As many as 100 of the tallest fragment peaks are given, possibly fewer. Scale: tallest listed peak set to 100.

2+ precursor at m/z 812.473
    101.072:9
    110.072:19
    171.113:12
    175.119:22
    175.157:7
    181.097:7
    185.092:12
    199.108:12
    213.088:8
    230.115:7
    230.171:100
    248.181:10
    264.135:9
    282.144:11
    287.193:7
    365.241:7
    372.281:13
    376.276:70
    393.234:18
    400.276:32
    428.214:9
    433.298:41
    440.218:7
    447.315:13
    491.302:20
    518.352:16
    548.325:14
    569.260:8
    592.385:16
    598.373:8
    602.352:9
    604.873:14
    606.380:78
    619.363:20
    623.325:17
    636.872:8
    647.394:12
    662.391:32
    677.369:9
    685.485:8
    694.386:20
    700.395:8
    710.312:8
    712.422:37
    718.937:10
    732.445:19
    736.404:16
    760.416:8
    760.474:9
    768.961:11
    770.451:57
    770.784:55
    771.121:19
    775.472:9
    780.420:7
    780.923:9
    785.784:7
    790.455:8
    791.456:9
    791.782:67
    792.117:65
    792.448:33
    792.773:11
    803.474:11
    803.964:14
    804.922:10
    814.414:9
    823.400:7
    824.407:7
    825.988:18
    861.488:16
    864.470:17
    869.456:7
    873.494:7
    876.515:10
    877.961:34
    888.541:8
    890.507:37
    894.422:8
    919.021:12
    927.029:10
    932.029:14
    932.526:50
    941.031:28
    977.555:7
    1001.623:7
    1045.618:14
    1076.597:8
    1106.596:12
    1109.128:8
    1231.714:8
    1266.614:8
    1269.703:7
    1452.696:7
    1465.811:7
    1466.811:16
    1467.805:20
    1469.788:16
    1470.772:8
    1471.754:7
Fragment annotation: 376.276 = y1 | 447.315 = y2 | 518.352 = y3 | 647.394 = y4 | 760.474 = y5 | 888.541 = y6 | 1001.623 = y7 | 1231.714 = y9 | 393.234 = b1 | 623.325 = b3 | 736.404 = b4 | 864.470 = b5 | 977.555 = b6 | 1106.596 = b7 | 365.241 = a1 | 803.474 = parent-H2O^2+ | 803.964 = parent-NH3^2+ | 101.072 = Imm-Q | 230.171 = whole tag
ID: [TMT6plex]-YTELQLEAAK[TMT6plex] (probable)
Modifications: a TMT 6/10/11-plex tag on the N-terminus and a TMT 6/10/11-plex tag on K10
Calculated monoisotopic mass: 1622.9285 Da
Source protein: RNA binding motif protein 26 (Rbm26, D3ZRC3)
Location: 848-857
Precursor neutral mass: 1622.931 Da
Residues the ladder does not order: T2-E3
Likely interfering peptide: [TMT6plex]-GLPTQQK[TMT6plex]PDLNETPTTQPSVSDSHLAELQDK[TMT6plex], 5+, precursor 813.24. Ions: 400.276 = b2 | 491.302 = y2 | 619.363 = y3 | 732.445 = y4 | 861.488 = y5 | 932.526 = y6 | 1045.618 = y7 | 1269.703 = y9 | 1471.754 = y11

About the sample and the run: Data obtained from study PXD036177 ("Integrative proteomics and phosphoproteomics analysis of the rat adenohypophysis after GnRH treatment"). The biological source of the sample is Rattus norvegicus. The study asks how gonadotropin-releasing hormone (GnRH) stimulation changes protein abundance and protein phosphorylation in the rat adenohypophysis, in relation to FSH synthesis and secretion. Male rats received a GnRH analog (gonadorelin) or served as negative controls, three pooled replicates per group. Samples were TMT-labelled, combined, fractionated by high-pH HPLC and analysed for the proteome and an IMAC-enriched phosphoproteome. Conditions of this sample: material: adenohypophysis; multiplexed conditions: negative control and GnRH (gonadorelin) treated. Digestion enzyme: trypsin. Instrument = Q Exactive HF; fragmentation = HCD.